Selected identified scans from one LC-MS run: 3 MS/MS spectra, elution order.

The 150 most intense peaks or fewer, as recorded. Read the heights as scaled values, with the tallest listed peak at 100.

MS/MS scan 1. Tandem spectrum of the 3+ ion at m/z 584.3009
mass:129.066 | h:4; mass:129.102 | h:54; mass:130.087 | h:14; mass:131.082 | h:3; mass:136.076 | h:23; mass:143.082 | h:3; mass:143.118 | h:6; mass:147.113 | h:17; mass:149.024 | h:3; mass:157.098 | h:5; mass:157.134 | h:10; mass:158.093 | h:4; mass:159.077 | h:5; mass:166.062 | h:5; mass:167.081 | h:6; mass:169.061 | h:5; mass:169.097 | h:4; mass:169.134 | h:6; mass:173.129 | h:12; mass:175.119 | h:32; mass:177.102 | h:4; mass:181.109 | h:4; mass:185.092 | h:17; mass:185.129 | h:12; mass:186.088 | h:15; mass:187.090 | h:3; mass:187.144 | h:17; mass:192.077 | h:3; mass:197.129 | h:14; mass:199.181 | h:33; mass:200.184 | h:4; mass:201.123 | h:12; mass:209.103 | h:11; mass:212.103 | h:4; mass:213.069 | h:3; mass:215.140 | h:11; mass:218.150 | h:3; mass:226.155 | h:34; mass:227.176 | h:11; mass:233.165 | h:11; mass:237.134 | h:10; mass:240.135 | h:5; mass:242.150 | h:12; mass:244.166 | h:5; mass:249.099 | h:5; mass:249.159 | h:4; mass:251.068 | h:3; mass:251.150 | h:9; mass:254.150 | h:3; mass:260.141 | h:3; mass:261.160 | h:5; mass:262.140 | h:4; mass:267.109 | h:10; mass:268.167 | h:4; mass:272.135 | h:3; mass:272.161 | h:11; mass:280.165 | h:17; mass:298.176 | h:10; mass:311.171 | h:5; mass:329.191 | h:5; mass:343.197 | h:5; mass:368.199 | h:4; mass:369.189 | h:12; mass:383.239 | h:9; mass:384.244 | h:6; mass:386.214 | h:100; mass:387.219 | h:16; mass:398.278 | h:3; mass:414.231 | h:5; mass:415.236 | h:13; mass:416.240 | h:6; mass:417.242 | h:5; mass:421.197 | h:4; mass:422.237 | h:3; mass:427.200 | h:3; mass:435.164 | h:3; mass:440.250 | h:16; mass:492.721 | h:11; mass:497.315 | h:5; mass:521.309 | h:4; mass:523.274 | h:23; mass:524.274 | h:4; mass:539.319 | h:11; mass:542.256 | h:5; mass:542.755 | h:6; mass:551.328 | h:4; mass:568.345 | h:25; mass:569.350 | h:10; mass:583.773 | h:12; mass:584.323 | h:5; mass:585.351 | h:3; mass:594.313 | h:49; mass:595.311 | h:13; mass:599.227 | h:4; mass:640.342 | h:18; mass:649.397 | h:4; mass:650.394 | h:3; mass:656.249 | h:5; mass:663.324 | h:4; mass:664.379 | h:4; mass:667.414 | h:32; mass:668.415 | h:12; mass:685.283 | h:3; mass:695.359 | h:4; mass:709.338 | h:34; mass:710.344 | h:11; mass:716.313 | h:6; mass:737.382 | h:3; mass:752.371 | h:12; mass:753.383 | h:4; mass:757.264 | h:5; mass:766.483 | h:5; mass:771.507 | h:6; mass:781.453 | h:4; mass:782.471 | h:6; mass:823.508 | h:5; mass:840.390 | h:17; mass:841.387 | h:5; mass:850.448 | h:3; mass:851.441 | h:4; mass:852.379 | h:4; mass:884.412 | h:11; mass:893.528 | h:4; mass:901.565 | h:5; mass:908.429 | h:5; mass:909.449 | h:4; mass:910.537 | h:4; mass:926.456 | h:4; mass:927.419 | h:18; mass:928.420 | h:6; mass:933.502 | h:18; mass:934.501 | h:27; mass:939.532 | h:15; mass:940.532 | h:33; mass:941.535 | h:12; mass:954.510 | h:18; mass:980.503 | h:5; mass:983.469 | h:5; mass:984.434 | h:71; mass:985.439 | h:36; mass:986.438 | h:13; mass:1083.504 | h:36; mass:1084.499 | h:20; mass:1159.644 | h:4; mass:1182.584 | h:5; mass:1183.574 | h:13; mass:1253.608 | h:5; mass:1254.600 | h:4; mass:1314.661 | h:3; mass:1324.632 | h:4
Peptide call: KPSIAAVVGSMDAHPNR selected as M+1
Confidence: 0.90
Calculated mass: 1748.8992 Da; Residues whose order the peaks leave open: K1-P2, P15-N16
Identified fragments: 386.214: y3 | 984.434: y9 | 594.313: y5 | 985.439: y9 M+1 | 1083.504: y10 | 226.155: b2 | 709.338: y6 | 667.414: b7 | 175.119: y1 | 568.345: b6 | 523.274: y4 | 1084.499: y10 M+1 | 927.419: y8 | 280.165: internal-PSI-H2O | 185.092: internal-PS | 840.390: y7 | 387.219: y3 M+1 | 440.250: internal-PSIAA | 986.438: y9 M+2 | 595.311: y5 M+1 | 173.129: internal-SI-CO | 668.415: b7 M+1 | 369.189: y3-NH3 | 242.150: internal-AAV | 201.123: internal-SI | 185.129: internal-IA | 272.161: internal-SIA | 209.103: internal-AH | 539.319: internal-PSIAAV | 492.721: y9++ | 710.344: y6 M+1 | 569.350: b6 M+1 | 298.176: internal-PSI | 157.134: internal-IA-CO | 167.081: internal-PS-H2O | 928.420: y8 M+1 | 542.755: y10++ M+1 | 1253.608: y12 | 157.098: b3++ | 343.197: internal-SIAA | 542.256: y10++ | 766.483: b8 | 841.387: y7 M+1 | 1182.584: y11 | 497.315: b5 | 823.508: b9 | 212.103: internal-PN | 249.159: b5++ | 1324.632: y13 | 910.537: b10 | 158.093: y1-NH3 | 181.109: internal-AH-CO | 262.140: y4++ | 524.274: y4 M+1 | 649.397: b7-H2O | 272.135: y2-NH3 | 143.082: internal-AA | 254.150: internal-SIA-H2O

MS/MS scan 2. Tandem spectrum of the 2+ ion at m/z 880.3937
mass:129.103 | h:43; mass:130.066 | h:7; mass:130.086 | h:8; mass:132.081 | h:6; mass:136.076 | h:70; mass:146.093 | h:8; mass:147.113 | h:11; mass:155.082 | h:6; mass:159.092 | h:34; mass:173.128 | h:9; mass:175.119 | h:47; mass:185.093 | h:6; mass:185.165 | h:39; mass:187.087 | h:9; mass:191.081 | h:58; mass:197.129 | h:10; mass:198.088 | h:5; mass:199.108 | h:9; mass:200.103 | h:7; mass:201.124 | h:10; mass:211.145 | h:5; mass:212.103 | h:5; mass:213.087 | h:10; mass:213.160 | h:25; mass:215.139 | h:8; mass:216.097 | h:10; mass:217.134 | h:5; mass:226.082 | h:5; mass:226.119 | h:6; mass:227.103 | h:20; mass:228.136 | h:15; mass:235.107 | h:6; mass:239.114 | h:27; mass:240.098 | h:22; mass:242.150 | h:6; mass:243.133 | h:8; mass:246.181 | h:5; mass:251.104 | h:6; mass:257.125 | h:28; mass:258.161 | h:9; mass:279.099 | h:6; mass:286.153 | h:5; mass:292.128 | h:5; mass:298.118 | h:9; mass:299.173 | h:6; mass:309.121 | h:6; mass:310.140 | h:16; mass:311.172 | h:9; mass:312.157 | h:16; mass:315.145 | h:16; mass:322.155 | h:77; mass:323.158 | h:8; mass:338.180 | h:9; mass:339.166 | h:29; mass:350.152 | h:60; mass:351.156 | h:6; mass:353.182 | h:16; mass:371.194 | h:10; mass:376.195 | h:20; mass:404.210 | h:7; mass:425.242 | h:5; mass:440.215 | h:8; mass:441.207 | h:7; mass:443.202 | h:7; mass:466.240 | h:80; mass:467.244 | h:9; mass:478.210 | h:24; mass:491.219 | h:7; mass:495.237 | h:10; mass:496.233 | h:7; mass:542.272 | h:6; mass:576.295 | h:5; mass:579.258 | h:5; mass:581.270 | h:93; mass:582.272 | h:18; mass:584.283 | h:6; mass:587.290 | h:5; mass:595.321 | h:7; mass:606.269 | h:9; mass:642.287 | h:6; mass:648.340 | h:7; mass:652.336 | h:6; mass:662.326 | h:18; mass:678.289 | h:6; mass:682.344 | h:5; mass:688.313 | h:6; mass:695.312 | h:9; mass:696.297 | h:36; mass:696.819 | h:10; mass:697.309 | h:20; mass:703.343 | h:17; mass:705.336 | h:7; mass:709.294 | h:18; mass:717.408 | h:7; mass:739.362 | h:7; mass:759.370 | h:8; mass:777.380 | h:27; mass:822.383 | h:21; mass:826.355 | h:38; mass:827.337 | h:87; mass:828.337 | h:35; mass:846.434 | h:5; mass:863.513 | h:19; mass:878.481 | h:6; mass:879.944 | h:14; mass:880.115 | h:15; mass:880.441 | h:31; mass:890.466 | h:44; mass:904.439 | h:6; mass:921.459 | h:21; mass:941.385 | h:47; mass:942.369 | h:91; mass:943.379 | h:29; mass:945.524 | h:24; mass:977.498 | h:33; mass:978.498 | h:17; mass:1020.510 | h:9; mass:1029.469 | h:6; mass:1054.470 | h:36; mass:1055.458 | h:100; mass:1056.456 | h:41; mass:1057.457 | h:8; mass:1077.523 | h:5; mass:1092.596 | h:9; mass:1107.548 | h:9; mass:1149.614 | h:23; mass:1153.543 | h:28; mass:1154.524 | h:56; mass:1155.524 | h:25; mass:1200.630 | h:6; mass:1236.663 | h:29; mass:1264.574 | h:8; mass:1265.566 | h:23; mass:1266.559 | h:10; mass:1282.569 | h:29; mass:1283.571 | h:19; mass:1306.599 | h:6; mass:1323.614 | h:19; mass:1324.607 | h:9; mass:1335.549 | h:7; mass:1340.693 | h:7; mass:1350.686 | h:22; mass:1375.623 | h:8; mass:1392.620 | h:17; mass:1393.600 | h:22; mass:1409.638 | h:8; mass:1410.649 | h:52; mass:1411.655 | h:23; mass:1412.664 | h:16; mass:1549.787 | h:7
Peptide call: YWQQVIDMN[+0.9840]DYQR
Confidence: 0.99
Calculated mass: 1758.7672 Da; Residues whose order the peaks leave open: Y1-W2, Y11-Q12
Identified fragments: 1055.458: y8 | 581.270: y4 | 942.369: y7 | 827.337: y6 | 466.240: y3 | 322.155: a2 | 136.076: Imm-Y | 350.152: b2 | 1154.524: y9 | 1410.649: y11 | 175.119: y1 | 1056.456: y8 M+1 | 185.165: internal-VI-CO | 696.297: y5 | 828.337: y6 M+1 | 159.092: Imm-W | 943.379: y7 M+1 | 1282.569: y10 | 257.125: internal-QQ | 213.160: internal-VI | 1155.524: y9 M+1 | 478.210: b3 | 1265.566: y10-NH3 | 1411.655: y11 M+1 | 1393.600: y11-NH3 | 697.309: y11-NH3++ | 1283.571: y10 M+1 | 582.272: y4 M+1 | 1392.620: y11-H2O | 315.145: internal-WQ | 1412.664: y11 M+2 | 228.136: internal-QV | 1266.559: y10-NH3 M+1 | 696.819: y11-H2O++ | 467.244: y3 M+1 | 606.269: b4 | 1264.574: y10-H2O | 323.158: a2 M+1 | 1057.457: y8 M+2 | 443.202: internal-WQQ | 705.336: b5 | 351.156: b2 M+1 | 542.272: internal-WQQV | 251.104: internal-DY-CO | 279.099: internal-DY | 688.313: b5-NH3 | 678.289: y5-H2O | 292.128: internal-YQ | 286.153: y2-NH3

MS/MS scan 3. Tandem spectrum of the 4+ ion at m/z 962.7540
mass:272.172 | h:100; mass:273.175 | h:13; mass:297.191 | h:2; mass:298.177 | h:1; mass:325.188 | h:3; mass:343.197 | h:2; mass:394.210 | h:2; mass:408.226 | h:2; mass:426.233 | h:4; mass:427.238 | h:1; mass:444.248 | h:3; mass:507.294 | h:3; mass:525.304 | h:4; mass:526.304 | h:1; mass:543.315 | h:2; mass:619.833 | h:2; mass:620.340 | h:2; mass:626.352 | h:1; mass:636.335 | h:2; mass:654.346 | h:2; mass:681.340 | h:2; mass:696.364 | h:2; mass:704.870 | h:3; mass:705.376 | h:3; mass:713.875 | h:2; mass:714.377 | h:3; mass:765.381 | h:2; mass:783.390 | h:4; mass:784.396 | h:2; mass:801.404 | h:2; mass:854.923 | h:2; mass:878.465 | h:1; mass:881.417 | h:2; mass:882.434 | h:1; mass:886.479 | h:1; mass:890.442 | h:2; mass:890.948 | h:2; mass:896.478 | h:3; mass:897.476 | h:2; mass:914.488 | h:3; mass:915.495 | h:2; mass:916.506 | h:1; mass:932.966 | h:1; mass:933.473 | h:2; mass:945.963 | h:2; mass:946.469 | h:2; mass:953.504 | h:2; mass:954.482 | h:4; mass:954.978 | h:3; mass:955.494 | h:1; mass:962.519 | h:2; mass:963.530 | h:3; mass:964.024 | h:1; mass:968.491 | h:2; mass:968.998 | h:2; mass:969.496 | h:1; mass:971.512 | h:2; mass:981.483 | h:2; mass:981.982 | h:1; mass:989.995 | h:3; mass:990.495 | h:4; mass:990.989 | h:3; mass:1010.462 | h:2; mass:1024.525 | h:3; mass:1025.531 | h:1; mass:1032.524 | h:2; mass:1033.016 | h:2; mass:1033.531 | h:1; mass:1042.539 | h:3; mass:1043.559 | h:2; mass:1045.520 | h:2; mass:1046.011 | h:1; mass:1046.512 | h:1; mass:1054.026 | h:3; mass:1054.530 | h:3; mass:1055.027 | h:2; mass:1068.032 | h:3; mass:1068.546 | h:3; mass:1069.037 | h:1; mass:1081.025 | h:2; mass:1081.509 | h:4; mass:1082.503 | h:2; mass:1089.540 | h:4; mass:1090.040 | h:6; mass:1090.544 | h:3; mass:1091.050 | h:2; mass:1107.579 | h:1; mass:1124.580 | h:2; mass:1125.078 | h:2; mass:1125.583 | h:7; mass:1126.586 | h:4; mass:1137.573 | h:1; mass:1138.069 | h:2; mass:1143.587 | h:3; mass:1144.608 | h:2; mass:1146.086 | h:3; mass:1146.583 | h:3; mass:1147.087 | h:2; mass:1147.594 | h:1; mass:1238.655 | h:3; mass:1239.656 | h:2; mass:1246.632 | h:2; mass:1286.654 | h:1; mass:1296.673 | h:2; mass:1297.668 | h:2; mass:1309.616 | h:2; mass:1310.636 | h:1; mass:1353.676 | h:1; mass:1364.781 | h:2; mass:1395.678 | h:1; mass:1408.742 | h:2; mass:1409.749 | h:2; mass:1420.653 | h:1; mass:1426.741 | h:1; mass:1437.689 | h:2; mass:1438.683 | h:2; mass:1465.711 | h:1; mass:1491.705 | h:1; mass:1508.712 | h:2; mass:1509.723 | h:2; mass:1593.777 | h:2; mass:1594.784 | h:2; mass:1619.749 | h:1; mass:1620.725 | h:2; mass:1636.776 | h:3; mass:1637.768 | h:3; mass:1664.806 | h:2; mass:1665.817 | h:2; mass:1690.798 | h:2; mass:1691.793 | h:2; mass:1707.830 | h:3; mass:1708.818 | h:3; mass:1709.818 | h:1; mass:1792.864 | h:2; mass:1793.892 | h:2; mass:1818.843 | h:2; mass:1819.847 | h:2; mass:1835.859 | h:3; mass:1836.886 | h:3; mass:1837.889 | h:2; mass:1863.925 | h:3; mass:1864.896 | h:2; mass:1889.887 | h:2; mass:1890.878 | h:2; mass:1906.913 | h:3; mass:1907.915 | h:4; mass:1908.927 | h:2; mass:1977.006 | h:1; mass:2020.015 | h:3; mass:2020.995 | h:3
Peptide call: AGTLTVEELGATLTSLLAQAQAQ[+0.9840]ARAEAEAGSPRPDPR
Confidence: 0.85
Calculated mass: 3846.9712 Da; Residues whose order the peaks leave open: A1-L4, T14-L16, Q23-D36, P37-R38
Identified fragments: 272.172: y2 | 273.175: y2 M+1 | 1125.583: b12-H2O | 1090.040: y21++ M+1 | 525.304: b6-H2O | 954.482: y18++ | 990.495: y19++ M+1 | 1089.540: y21++ | 426.233: b5-H2O | 783.390: b8-H2O | 1126.586: b12-H2O M+1 | 896.478: b9-H2O | 1054.530: y20++ M+1 | 914.488: b9 | 325.188: b4-H2O | 444.248: b5 | 989.995: y19++ | 1238.655: b13-H2O | 1143.587: b12 | 1054.026: y20++ | 1090.544: y21++ M+2 | 1042.539: b11 | 990.989: y19++ M+2 | 1146.086: y22++ | 1146.583: y22++ M+1 | 954.978: y18++ M+1 | 1024.525: b11-H2O | 897.476: b9-H2O M+1 | 1239.656: b13-H2O M+1 | 343.197: b4 | 1045.520: y20-NH3++ | 953.504: b10-H2O | 915.495: b9 M+1 | 543.315: b6 | 1138.069: y22-NH3++ M+1 | 1091.050: y21++ M+3 | 981.483: y19-NH3++ | 1081.025: y21-NH3++ | 801.404: b8 | 946.469: y18-NH3++ M+1 | 784.396: b8-H2O M+1 | 945.963: y18-NH3++ | 971.512: b10 | 890.948: y17++ M+1 | 854.923: y16++ | 1055.027: y20++ M+2 | 1147.087: y22++ M+2 | 890.442: y17++ | 654.346: b7-H2O | 1296.673: y25++ | 1147.594: y22++ M+3 | 981.982: y19-NH3++ M+1 | 1426.741: b15-H2O | 526.304: b6-H2O M+1 | 1025.531: b11-H2O M+1 | 916.506: b9 M+2 | 1137.573: y22-NH3++ | 427.238: b5-H2O M+1

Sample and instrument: This one is from Homo sapiens. Conditions of this sample: material: colon mucosa biopsy; clinical group: rheumatoid arthritis, gastrointestinal healthy; method: label-free LC-MS/MS, Q Exactive Plus, positive DDA. The peptides come from proteins digested with trypsin. Fragmentation used: HCD.